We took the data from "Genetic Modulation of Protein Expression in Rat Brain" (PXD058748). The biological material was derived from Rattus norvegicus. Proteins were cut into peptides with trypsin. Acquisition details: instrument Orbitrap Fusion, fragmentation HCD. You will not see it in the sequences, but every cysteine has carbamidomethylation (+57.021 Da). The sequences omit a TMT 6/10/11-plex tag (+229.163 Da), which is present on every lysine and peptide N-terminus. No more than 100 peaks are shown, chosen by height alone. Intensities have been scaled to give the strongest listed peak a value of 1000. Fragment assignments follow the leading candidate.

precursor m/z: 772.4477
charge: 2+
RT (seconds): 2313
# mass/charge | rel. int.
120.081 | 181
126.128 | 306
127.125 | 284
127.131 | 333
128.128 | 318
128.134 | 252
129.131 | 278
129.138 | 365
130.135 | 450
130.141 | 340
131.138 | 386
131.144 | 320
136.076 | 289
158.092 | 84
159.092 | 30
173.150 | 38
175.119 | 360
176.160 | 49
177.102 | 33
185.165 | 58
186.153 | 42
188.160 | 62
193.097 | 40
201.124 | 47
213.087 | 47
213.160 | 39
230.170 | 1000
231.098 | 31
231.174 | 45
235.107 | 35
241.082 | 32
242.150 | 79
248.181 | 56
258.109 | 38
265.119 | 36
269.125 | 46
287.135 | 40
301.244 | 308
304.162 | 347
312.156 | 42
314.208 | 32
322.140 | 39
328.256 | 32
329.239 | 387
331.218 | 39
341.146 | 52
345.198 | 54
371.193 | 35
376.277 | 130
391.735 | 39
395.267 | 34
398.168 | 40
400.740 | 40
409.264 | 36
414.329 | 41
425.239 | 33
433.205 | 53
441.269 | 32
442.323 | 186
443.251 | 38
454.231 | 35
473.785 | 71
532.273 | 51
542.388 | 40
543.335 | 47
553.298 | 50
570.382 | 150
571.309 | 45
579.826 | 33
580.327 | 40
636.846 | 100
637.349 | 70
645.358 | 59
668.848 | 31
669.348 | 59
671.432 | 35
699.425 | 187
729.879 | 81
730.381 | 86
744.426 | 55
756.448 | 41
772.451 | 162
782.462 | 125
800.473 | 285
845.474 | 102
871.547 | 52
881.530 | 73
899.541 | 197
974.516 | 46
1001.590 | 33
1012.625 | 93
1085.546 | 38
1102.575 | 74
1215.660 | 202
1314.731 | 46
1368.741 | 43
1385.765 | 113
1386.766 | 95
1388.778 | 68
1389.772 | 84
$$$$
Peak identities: y1 +R at 175.12, y2 +E at 304.16, y3 +E at 433.21, y4 +V at 532.27, y5 +L at 645.36, y6 +V at 744.43, y7 +T at 845.47, y8 +E at 974.52, y9 +Q at 1102.58, y10 +L at 1215.66, b1 +V at 329.24, b2 +L at 442.32, b3 +Q at 570.38, b4 +E at 699.43, b5 +T at 800.47, b6 +V at 899.54, b7 +L at 1012.63, y1-NH3 at 158.09, y2-NH3 at 287.14, y9-NH3 at 1085.55, b5-H2O at 782.46, b6-H2O at 881.53, a1 at 301.24, a2 at 414.33, a3 at 542.39, a4 at 671.43, a6 at 871.55, precursor++ at 772.45, internal VL-CO at 185.17, internal TV at 201.12, internal ET-H2O at 213.09, internal VL at 213.16, internal ET at 231.10, internal LQ at 242.15, internal QE at 258.11, internal TVL at 314.21, internal LQE at 371.19, internal VLVE at 441.27, internal ETVL at 443.25, tag ion at 230.17, tag reporter at 126.13, tag reporter at 127.13, tag reporter at 127.13, tag reporter at 128.13, tag reporter at 128.13, tag reporter at 129.13, tag reporter at 129.14, tag reporter at 130.14, tag reporter at 130.14, tag reporter at 131.14, tag reporter at 131.14, tag ion M+1 at 231.17
Best match: VLQETVLVEER
Assignment confidence: 99%
Other possibilities: nothing close
PTMs: only the fixed ones
Formula: C65[13C]4H119N16[15N]O22
Calculated mass: 1542.8820 Da
Precursor error: -0.8 ppm
Bonds covered: 10 of 10
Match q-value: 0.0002
Stretches of unproven order: none